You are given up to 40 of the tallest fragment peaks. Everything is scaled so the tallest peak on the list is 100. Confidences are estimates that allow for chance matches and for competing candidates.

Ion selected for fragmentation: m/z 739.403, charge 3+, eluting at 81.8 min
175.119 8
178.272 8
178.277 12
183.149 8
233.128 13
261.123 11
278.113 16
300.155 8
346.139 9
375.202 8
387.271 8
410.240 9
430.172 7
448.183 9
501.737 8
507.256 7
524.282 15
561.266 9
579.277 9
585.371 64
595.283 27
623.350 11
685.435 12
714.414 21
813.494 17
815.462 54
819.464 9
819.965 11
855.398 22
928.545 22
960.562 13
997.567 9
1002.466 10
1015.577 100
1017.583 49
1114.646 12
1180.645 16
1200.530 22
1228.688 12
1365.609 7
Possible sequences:
1. YNSTLPLAQNVSLTEPILSR - secure
Chemical formula: C98H162N26O32; Calculated monoisotopic mass: 2215.1848 Da; Share of listed intensity explained: 57%; Bonds covered: 10 of 19; Protein: DNA replication licensing factor MCM2 (MCM2, P29469); Location: 657-676; Taxon: Saccharomyces cerevisiae; Measured neutral mass: 2215.187 Da; Order not shown by the fragments: Y1-N2, S3-L5, P6-Q9, P16-S19
Fragment annotation: 175.119 y(1) | 278.113 b(2) | 410.240 internal PLAQ | 448.183 b(4)-H2O | 524.282 internal PLAQN | 561.266 b(5)-H2O | 579.277 b(5) | 585.371 y(5) | 623.350 internal PLAQNV | 714.414 y(6) | 815.462 y(7) | 819.464 y(15)++ | 819.965 y(15)++ 13C | 928.545 y(8) | 997.567 y(9)-H2O | 1015.577 y(9) | 1114.646 y(10) | 1228.688 y(11)

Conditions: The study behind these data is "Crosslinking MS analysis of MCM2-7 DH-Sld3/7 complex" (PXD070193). The biological source of the sample is Saccharomyces cerevisiae. Sample conditions: run type: fraction series; material: purified MCM2-7 double hexamer-Sld3/Sld7 protein complex; treatment: BS3 crosslinking; dose: 5 mM BS3; extract: tryptic peptides, size exclusion enriched crosslinked peptides; fraction: SEC fraction 10. Digestion protease: trypsin. Mass spectrometer used: Orbitrap Fusion Lumos.